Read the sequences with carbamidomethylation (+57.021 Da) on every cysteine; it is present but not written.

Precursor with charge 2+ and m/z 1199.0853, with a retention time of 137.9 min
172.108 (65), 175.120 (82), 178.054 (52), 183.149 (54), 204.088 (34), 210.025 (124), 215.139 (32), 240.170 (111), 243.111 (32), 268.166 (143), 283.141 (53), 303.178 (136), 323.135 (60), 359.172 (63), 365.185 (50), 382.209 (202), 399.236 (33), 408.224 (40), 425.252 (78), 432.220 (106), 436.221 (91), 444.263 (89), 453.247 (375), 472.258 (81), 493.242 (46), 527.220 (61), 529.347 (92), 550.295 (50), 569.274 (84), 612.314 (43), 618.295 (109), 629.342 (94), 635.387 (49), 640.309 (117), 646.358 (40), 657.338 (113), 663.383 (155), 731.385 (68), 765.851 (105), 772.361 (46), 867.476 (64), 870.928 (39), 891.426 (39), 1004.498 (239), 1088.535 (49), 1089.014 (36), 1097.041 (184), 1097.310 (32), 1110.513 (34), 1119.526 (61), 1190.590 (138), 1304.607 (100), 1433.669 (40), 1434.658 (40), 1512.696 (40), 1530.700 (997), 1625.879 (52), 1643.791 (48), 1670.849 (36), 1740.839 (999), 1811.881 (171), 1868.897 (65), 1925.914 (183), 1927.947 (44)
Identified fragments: 175.12 y1 +R, 303.18 y2 +Q, 432.22 y3 +E, 618.30 y4 +W, 731.39 y5 +L, 1004.50 y7 +SW, 1119.53 y8 +D, 1304.61 y10 +NA, 1530.70 y12 +PE, 765.85 y12^2, 1643.79 y13 +I, 1740.84 y14 +P, 870.93 y14^2, 1811.88 y15 +A, 1925.91 y16 +N, 1097.04 y19^2 +PGI, 359.17 b4, 472.26 b5 +I, 657.34 b7 +NA, 867.48 b9 +PI, 1512.70 y12-18, 1088.54 y19-17^2, 569.27 b6-17, 640.31 b7-17, 444.26 a5, 629.34 a7, 268.17 int PGI, 283.14 int NAP, 382.21 int PGIN, 453.25 int PGINA
Assignment: GFPGINAPIPENADSWLWEQR (very strong)
Theoretical neutral mass: 2396.1549 Da | Precursor mass error: +0.5 ppm | Explained intensity: 72% | Bonds covered: 15 of 20

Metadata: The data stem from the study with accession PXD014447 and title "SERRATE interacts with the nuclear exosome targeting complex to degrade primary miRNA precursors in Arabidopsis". This sample is of Arabidopsis thaliana origin. Digestion enzyme: trypsin. Instrument for these spectra: Q Exactive.